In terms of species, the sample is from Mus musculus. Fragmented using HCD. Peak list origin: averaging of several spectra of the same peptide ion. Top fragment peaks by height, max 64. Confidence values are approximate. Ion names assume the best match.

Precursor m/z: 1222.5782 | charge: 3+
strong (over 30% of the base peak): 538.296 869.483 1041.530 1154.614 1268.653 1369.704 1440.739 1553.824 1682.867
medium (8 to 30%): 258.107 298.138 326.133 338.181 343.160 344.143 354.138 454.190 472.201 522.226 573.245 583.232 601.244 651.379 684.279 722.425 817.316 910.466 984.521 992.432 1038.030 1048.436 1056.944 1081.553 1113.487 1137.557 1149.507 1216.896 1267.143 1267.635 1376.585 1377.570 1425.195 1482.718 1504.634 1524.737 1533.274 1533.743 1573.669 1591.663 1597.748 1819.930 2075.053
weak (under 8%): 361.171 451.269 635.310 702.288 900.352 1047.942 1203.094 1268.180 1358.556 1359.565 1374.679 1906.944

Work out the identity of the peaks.
338.181 y(2) +YR, 451.269 y(3) +L, 538.296 y(4) +S, 651.379 y(5) +I, 722.425 y(6) +A, 869.483 y(7) +F, 984.521 y(8) +D, 1041.530 y(9) +G, 1154.614 y(10) +L, 1268.653 y(11) +N, 1369.704 y(12) +T, 1440.739 y(13) +A, 1553.824 y(14) +I, 1682.867 y(15) +E, 1819.930 y(16) +H, 910.466 y(16) 2+, 1906.944 y(17) +S, 2075.053 y(19) +PA, 1038.030 y(19) 2+, 1081.553 y(20) 2+ +S, 1203.094 y(22) 2+ +DQ, 1267.143 y(23) 2+ +K, 1374.679 y(25) 2+ +SQ, 1425.195 y(26) 2+ +T, 1482.718 y(27) 2+ +D, 1597.748 y(29) 2+ +ET, 344.143 b(3) +EDV, 472.201 b(4) +Q, 601.244 b(5) +E, 702.288 b(6) +T, 817.316 b(7) +D, 1376.585 b(12), 1504.634 b(13) +Q, 1591.663 b(14) +S, 992.432 b(18) 2+, 1056.944 b(19) 2+ +E, 1113.487 b(20) 2+ +I, 1524.737 y(28)-NH3 2+, 326.133 b(3)-H2O, 454.190 b(4)-H2O, 583.232 b(5)-H2O, 684.279 b(6)-H2O, 900.352 b(8)-H2O, 1358.556 b(12)-H2O, 1359.565 b(12)-NH3, 1573.669 b(14)-H2O, 1047.942 b(19)-H2O 2+, 1048.436 b(19)-NH3 2+, 573.245 a(5), 1216.896 precursor-NH3 3+, 258.107 internal QE, 343.160 internal DVQ, 354.138 internal SHE, 522.226 internal PASHE, 635.310 internal PASHEI, 1267.635 y(23) 2+ iso1, 1377.570 b(12) iso1

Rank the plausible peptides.
EDVQETDTSQKDQSPASHEIATNLGDFAISLYR
P(correct): 99%
Other candidates: n/a